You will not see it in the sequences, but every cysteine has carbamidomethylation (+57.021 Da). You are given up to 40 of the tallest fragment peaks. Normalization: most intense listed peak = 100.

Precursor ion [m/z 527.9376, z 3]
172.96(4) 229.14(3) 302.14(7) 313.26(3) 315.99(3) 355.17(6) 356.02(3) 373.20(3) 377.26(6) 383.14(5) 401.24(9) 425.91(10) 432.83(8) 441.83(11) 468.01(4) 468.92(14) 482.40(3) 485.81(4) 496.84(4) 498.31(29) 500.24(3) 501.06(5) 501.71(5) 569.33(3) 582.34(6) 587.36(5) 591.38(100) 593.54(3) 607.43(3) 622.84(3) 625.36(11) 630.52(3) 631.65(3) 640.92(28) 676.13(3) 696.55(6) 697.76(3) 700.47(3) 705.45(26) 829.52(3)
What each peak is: 625.36 [y6]; 313.26 [y6++]; 377.26 [y7++ +K]; 441.83 [y8++ +E]; 498.31 [y9++ +I]; 591.38 [y10++ +W]; 640.92 [y11++ +V]; 705.45 [y12++ +E]; 302.14 [b3 +GDE]; 401.24 [b4 +V]; 587.36 [b5 +W]; 700.47 [b6 +I]; 829.52 [b7 +E]; 607.43 [y6-H2O]; 569.33 [b5-H2O]; 373.20 [a4]
ID: GDEVWIEKD(-h2o)PAKGR, probability 0.85; something else, probability 0.15
Formula: C70H108N20O22
Calculated monoisotopic mass: 1580.7947 Da
Share of listed intensity explained: 69%
Backbone bonds with an ion: 7 of 13
Neutral mass: 1580.791 Da
Residues whose order the peaks leave open: G1-D2, D9-R14

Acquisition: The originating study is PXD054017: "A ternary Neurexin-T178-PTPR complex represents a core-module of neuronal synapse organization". The study's record names Mus musculus and Rattus norvegicus. Recorded for this sample: material: brain membrane fraction; genotype: HA-NLGN1 knock-in; treatment: affinity purification with anti-HA-NLGN1; method: Orbitrap Elite, CID top10. Proteolysis: trypsin. For these spectra the fragmentation method was CID. The fragment scans are low resolution (about ±0.5 m/z).